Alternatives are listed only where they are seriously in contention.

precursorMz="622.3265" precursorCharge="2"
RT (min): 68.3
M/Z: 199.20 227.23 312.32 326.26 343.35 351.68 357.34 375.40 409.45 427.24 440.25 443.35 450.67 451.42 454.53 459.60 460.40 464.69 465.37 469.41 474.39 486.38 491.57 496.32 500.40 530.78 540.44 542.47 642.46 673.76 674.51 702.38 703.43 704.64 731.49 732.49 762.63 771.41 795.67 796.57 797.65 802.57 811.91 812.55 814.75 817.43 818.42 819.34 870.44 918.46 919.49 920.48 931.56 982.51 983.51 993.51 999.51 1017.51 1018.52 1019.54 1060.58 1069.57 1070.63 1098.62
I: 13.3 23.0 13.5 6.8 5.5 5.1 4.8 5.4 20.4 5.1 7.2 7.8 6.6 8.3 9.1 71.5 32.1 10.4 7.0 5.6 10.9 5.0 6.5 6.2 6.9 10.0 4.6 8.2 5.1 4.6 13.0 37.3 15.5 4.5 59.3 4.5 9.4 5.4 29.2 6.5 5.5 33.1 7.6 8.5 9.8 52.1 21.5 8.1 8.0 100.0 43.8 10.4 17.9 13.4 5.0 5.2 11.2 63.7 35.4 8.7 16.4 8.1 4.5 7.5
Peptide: ILVTDQDFHR, near certain
Formula: C55H86N16O17 | Explained intensity: 55% | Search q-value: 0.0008 | From protein: Regulator of nucleoside diphosphate kinase (rnk, Q6MQZ8) | Organism: Bdellovibrio bacteriovorus | Precursor neutral mass: 1242.638 Da | Order not shown by the fragments: Q6-F8
Ion assignments: 199.20: a2 | 227.23: b2 | 312.32: y2 | 326.26: b3 | 351.68: y5++ | 409.45: y6++ or b4-H2O | 427.24: b4 | 459.60: y7++ | 542.47: b5 | 642.46: a6 | 702.38: y5 | 703.43: y5 M+1 | 817.43: y6 | 818.42: y6 M+1 | 918.46: y7 | 919.49: y7 M+1 | 999.51: y8-H2O | 1017.51: y8 | 1018.52: y8 M+1 | 1069.57: b9 | 1070.63: b9 M+1

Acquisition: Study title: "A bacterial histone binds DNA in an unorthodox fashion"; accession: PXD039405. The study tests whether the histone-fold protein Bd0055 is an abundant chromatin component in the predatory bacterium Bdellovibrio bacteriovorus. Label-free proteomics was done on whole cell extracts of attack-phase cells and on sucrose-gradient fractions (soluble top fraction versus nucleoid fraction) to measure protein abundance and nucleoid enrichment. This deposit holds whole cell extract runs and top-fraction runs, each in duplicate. The peptides result from digestion with trypsin. Fragmentation = CID. The fragment scans are low resolution (about ±0.5 m/z).